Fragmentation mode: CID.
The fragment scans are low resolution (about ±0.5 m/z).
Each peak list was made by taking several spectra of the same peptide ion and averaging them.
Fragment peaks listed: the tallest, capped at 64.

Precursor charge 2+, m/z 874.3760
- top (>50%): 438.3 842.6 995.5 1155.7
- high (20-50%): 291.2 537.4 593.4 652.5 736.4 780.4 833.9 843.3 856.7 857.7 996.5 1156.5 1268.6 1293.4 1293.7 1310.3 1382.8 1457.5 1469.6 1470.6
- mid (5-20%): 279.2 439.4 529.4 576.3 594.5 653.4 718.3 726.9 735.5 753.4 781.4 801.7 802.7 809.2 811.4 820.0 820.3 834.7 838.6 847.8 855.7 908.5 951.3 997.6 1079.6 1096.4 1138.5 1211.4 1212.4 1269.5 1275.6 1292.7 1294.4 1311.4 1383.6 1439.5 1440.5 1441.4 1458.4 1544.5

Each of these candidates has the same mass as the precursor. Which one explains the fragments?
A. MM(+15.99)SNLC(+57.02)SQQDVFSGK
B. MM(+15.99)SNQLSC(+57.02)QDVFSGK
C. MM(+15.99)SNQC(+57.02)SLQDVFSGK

It is A, MM(+15.99)SNLC(+57.02)SQQDVFSGK.

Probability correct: 0.90
Competing matches: M(+15.99)MSNLC(+57.02)SQQDVFSGK 0.10
Fragment annotation under the best match: b2 = 279.2, y3 = 291.2, y4 = 438.3, y4 M+1 = 439.4, y5 = 537.4, b5-NH3 = 576.3, b5 = 593.4, b5 M+1 = 594.5, y6 = 652.5, y6 M+1 = 653.4, y13 2+ or b6-H2O = 735.5, b6-NH3 = 736.4, b6 = 753.4, y7 = 780.4, y7 M+1 = 781.4, y14 2+ = 809.2, y8 = 908.5, b8-NH3 = 951.3, y9 = 995.5, y9 M+1 = 996.5, b9-NH3 = 1079.6, b9 = 1096.4, y10-NH3 = 1138.5, y10 = 1155.7, y10 M+1 = 1156.5, b10 = 1211.4, b10 M+1 = 1212.4, y11 = 1268.6, y11 M+1 = 1269.5, b11-NH3 = 1293.4, b11 = 1310.3, b11 M+1 = 1311.4, y12 = 1382.8, b12-H2O = 1439.5, b12-NH3 = 1440.5, b12-NH3 M+1 = 1441.4, b12 = 1457.5, b12 M+1 = 1458.4, y13 = 1469.6, y13 M+1 = 1470.6, b13 = 1544.5